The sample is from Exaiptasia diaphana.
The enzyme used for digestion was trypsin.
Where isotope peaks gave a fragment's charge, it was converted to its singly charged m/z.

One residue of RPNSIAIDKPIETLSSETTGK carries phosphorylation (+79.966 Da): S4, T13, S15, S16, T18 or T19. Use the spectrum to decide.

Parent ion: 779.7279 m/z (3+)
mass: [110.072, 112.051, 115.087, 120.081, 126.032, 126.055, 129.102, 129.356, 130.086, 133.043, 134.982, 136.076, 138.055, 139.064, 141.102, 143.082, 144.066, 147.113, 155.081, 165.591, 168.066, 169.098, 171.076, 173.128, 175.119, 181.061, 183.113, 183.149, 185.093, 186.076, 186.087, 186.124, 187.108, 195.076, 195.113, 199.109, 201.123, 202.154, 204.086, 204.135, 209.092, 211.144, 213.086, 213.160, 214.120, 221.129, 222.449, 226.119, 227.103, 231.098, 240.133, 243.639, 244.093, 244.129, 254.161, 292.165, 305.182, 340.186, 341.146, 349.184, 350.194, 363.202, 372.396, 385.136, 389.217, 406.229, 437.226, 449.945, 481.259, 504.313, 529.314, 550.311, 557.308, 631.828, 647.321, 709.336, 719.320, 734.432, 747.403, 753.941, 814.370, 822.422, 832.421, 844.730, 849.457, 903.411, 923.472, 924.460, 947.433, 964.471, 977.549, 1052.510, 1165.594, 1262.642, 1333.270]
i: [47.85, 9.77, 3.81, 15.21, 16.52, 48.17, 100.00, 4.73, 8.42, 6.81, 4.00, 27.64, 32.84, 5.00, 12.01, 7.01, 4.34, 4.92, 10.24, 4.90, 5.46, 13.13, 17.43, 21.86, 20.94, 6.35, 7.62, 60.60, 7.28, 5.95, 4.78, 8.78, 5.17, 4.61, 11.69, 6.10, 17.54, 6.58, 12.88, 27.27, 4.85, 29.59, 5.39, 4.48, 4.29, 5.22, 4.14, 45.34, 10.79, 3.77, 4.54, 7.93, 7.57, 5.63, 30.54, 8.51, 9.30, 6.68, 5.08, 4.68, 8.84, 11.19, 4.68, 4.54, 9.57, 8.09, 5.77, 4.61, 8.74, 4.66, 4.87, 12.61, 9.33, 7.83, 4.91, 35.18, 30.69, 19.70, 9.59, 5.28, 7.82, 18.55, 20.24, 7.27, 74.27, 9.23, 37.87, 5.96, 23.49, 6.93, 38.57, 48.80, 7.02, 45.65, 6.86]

The modification is placed on S4, which gives RPNS[+79.9663]IAIDKPIETLSSETTGK. Putting the modification on S4 matches y9 at 923.472, y10 at 1052.510 and y12 at 1262.642; putting it on T13 does not. Take y9 at 923.472, y10 at 1052.510 and y12 at 1262.642: this evidence fits S4 and not S15. Checked against y9 at 923.472, y10 at 1052.510 and y12 at 1262.642: S4 fits, no fit for S16.

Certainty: 99%
Explained peaks: 147.113 is y1, 204.135 is y2, 305.182 is y3, 406.229 is y4, 709.336 is y7, 822.422 is y8, 923.472 is y9, 1052.510 is y10, 1165.594 is y11, 1262.642 is y12, 631.828 is y12^2, 254.161 is b2, 719.320 is b6, 947.433 is b8, 129.102 is y1-18, 130.086 is y1-17, 186.124 is y2-18, 187.108 is y2-17, 350.194 is b3-18, 437.226 is b4-98, 550.311 is b5-98, 734.432 is b7-98, 849.457 is b8-98, 977.549 is b9-98, 340.186 is int(PIE)